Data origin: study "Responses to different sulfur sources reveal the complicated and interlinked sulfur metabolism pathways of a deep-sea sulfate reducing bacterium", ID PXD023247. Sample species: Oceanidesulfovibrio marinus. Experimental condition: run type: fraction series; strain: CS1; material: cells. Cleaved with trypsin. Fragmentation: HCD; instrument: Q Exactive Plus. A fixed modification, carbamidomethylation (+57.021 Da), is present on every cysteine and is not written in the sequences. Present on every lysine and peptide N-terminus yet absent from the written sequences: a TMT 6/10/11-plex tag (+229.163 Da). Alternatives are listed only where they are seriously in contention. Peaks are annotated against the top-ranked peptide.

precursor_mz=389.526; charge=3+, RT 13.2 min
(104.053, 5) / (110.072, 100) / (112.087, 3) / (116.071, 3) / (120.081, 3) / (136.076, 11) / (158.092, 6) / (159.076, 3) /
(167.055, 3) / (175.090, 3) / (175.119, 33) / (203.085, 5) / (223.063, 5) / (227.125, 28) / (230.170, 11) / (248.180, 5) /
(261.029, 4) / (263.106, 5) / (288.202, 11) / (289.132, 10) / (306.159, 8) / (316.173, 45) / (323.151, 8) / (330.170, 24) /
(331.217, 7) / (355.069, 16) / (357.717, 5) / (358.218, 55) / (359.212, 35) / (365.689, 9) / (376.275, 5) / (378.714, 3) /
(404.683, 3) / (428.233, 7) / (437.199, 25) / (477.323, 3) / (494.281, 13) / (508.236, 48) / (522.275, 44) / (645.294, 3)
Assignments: 175.119 -> y1 +R, 306.159 -> y2 +M, 437.199 -> y3 +M, 508.236 -> y4 +A, 645.294 -> y5 +H, 323.151 -> y5^2+, 404.683 -> y6^2+ +Y, 359.212 -> b1 +E, 522.275 -> b2 +Y, 330.170 -> b3^2+ +H, 365.689 -> b4^2+ +A, 158.092 -> y1-NH3, 289.132 -> y2-NH3, 331.217 -> a1, 494.281 -> a2, 175.090 -> int. AM-CO, 203.085 -> int. AM, 104.053 -> imm. M, 110.072 -> imm. H, 112.087 -> imm. R-NH3, 136.076 -> imm. Y, 230.170 -> tag ion
Assignment: EYHAMMR (prob. 0.99)
Chemical formula: C47[13C]4H80N13[15N]O13S2 | Intensity explained: 66% | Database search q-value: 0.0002 | Protein's organism: Oceanidesulfovibrio marinus | Order not shown by the fragments: none